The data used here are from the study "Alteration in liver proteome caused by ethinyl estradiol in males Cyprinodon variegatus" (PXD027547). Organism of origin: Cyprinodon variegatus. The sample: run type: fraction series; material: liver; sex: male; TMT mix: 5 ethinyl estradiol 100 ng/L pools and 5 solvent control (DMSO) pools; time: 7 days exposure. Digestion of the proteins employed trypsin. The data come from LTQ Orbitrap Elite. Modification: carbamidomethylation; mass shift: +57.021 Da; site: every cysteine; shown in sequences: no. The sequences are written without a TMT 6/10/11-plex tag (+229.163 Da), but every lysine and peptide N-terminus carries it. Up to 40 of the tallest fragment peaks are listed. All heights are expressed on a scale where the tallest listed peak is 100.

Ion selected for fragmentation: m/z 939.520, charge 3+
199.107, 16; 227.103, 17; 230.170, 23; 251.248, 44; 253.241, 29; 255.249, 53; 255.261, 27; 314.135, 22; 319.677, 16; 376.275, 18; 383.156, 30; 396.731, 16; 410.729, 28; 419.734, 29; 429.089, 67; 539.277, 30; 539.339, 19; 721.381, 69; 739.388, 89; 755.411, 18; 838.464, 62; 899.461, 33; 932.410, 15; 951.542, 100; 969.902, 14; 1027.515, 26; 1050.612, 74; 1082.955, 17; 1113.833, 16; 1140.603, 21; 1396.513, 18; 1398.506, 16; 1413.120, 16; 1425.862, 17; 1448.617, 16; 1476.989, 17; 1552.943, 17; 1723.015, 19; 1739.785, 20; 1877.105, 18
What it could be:
* GHDVTVLVPESSLLIQGSESYK - 0.99
Molecular formula: C120[13C]8H208N28[15N]2O40; Calculated monoisotopic mass: 2815.5373 Da; Backbone bonds with an ion: 12 of 21; Order not fixed by the main ion series: G1-D3, P9-L14, G17-S18, E19-S20
Peaks accounted for: 199.107 [int(PE-CO)]; 227.103 [int(PE)]; 230.170 [tag ion]; 314.135 [int(PES)]; 319.677 [b4++]; 376.275 [y1+]; 410.729 [b6-H2O++]; 419.734 [b6++]; 539.277 [b3+]; 539.339 [y2+]; 721.381 [b5-H2O+]; 739.388 [b5+]; 755.411 [y4+]; 838.464 [b6+]; 899.461 [y6+]; 951.542 [b7+]; 1027.515 [y7+]; 1050.612 [b8+]; 1140.603 [y8+]